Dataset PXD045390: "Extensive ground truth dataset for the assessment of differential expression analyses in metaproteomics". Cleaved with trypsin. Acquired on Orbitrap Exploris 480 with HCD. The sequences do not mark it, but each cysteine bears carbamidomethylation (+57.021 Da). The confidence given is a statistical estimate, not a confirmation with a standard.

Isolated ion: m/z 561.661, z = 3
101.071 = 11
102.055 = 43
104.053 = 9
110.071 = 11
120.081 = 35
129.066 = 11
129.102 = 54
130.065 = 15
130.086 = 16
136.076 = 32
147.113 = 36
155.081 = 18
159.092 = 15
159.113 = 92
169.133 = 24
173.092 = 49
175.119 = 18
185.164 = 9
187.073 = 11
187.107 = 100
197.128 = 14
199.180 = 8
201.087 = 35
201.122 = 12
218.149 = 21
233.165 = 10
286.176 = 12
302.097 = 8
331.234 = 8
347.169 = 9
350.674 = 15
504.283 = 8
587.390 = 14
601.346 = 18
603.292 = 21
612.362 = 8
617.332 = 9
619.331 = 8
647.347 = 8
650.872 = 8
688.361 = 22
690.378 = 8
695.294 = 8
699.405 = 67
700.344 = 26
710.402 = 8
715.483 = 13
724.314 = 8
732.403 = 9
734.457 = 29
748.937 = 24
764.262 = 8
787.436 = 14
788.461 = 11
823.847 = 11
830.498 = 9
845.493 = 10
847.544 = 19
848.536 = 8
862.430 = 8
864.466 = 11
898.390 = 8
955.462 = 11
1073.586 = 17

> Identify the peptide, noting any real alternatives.
  SVVPVKDQN(deam)GLTILAK | firm

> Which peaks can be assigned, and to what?
101.071 (immonium Q), 129.102 (y1-H2O), 130.086 (y1-NH3), 147.113 (y1), 159.113 (a2), 187.107 (b2), 201.122 (y2-NH3), 218.149 (y2), 286.176 (b3), 331.234 (y3), 601.346 (y11++), 650.872 (y12++), 699.405 (y13++), 748.937 (y14++), 830.498 (y8), 1073.586 (y10)